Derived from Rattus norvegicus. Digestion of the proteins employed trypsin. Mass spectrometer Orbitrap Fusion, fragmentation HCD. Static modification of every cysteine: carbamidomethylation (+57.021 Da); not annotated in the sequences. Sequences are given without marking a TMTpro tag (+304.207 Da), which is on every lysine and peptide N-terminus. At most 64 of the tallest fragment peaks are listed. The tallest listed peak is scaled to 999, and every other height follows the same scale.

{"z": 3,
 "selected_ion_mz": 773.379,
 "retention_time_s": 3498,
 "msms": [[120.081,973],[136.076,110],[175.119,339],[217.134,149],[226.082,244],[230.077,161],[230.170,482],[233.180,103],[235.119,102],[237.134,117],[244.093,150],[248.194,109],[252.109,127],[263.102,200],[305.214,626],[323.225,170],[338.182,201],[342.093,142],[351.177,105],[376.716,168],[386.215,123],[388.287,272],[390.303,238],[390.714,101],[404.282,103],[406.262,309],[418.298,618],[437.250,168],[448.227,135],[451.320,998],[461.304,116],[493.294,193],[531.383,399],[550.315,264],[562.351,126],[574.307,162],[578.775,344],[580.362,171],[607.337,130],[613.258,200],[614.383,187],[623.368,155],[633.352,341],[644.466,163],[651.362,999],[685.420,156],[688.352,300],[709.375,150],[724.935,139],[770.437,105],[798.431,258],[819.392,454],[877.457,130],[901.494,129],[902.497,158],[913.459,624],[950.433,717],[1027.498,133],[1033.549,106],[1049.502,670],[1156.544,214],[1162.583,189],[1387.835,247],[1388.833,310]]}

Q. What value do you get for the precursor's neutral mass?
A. 2317.115 Da, found by subtracting 1.00728 from the m/z and multiplying the difference by 3.

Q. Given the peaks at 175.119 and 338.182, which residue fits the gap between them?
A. The separation is 163.063, consistent with tyrosine (Y) at residue mass 163.063.

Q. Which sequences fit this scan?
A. {"TSGTFDNEIVMMNHVYR": "99%"}

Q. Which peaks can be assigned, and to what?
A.
F immonium: 120.081
Y immonium: 136.076
y1: 175.119
int(NE-H2O): 226.082
int(DN): 230.077
int(HV): 237.134
int(NE): 244.093
int(NH): 252.109
int(FD): 263.102
whole tag: 305.214
y2: 338.182
int(NHV): 351.177
b1: 406.262
y3: 437.250
b2: 493.294
b3: 550.315
y4: 574.307
a4: 623.368
b4-H2O: 633.352
b4: 651.362
y5: 688.352
a5: 770.437
b5: 798.431
y6: 819.392
b6: 913.459
y7: 950.433
b7: 1027.498
y8: 1049.502
b8: 1156.544
y9: 1162.583

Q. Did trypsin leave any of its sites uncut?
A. None present.

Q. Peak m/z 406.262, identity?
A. m/z 406.262 represents b1, namely the first residue (T), charge 1+.